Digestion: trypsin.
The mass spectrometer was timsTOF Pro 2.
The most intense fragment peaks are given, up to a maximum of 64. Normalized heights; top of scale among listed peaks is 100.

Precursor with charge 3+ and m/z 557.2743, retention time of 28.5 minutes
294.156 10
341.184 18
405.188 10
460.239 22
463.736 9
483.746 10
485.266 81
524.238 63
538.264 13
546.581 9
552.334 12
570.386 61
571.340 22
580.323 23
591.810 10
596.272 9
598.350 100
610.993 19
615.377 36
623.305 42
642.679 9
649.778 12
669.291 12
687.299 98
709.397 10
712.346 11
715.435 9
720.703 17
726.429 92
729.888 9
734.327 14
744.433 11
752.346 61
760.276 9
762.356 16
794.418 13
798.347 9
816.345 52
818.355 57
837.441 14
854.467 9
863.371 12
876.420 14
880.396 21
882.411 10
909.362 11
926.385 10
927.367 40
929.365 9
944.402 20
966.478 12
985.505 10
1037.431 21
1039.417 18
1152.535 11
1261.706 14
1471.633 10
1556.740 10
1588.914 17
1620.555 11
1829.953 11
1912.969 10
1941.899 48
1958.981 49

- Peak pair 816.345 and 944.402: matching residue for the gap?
  The step is 128.057; glutamine (Q) has residue mass 128.059 and matches it.

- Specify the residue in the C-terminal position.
  Lysine, written K.

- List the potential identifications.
  KVEQLQQEYTEM[Oxidation]K
Reliability: very strong, 99%

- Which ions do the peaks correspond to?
  - y4, 524.238
- y5, 687.299
- y6, 816.345
- y7, 944.402
- b4, 485.266
- b5, 598.350
- b7, 854.467
- b12^2+, 762.356
- y4-CH4SO, 460.239
- y5-CH4SO, 623.305
- y5-H2O, 669.291
- y6-CH4SO, 752.346
- y6-H2O, 798.347
- y7-H2O, 926.385
- y7-NH3, 927.367
- b6-NH3, 709.397
- b7-NH3, 837.441
- b8-NH3, 966.478
- b8-NH3^2+, 483.746

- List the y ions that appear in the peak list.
  y4, y5, y6 and y7.

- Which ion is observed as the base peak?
  m/z 598.350 is b5: the first 5 residues (KVEQL), charge 1+.

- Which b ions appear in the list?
  b4, b5, b7 and b12.